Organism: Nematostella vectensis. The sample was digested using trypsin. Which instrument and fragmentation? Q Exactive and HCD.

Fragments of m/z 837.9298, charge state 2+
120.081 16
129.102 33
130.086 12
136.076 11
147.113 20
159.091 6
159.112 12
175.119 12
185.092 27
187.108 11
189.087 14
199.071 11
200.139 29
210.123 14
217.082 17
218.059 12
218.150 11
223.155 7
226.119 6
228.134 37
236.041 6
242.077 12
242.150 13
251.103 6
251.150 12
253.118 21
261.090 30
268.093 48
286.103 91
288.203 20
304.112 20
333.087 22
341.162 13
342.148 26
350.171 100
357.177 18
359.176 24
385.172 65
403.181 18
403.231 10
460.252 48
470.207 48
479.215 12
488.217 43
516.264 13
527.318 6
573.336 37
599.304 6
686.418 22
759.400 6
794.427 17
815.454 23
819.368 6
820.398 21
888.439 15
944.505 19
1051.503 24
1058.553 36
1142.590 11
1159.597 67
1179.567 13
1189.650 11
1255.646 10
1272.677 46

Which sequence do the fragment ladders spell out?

The precursor appears at m/z 837.9298 with charge 2+; its neutral mass is 1673.845 Da.

y series (read from the C-terminus; start 19.018, water plus a proton):
y1 147.113: +128.095 = K
y2 218.150: +71.037 = A
y4 460.252: +242.102 = a mass that would fit N + Q
y5 573.336: +113.084 = L/I
y6 686.418: +113.082 = L/I
y7 815.454: +129.036 = E
y8 944.505: +129.051 = E
y9 1058.553: +114.048 = N
y10 1159.597: +101.044 = T
y11 1272.677: +113.080 = L/I
What remains between the final y ion and the whole peptide (MH+)? 402.18 = residues left unassigned

b ions: N-terminus first, starting mass one proton (1.007):
b2 217.082: +216.075 = a mass that would fit D + T, or E + S
b3 304.112: +87.030 = S
b4 403.181: +99.069 = V
b5 516.264: +113.083 = L/I

Reading, N- to C-terminus: [216.075 Da]SVLTNEELL[242.102 Da]AK (unresolved stretches are given as masses). Any L could be I.

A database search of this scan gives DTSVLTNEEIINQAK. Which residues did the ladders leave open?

216.075 Da is DT, whose residues add up to 216.075.
242.102 Da is NQ, whose residues add up to 242.102.
The peptide's calculated mass is 1673.847 Da.

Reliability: 99%
Identified fragments: 129.102 [y1-H2O], 130.086 [y1-NH3], 147.113 [y1], 159.112 [int(SV-CO)], 187.108 [int(SV)], 189.087 [a2], 199.071 [b2-H2O], 200.139 [y2-H2O], 217.082 [b2], 218.150 [y2], 228.134 [int(IN)], 286.103 [b3-H2O], 304.112 [b3], 385.172 [b4-H2O], 403.181 [b4], 460.252 [y4], 516.264 [b5], 573.336 [y5], 599.304 [b6-H2O], 686.418 [y6], 815.454 [y7], 944.505 [y8], 1058.553 [y9], 1159.597 [y10], 1255.646 [y11-NH3], 1272.677 [y11]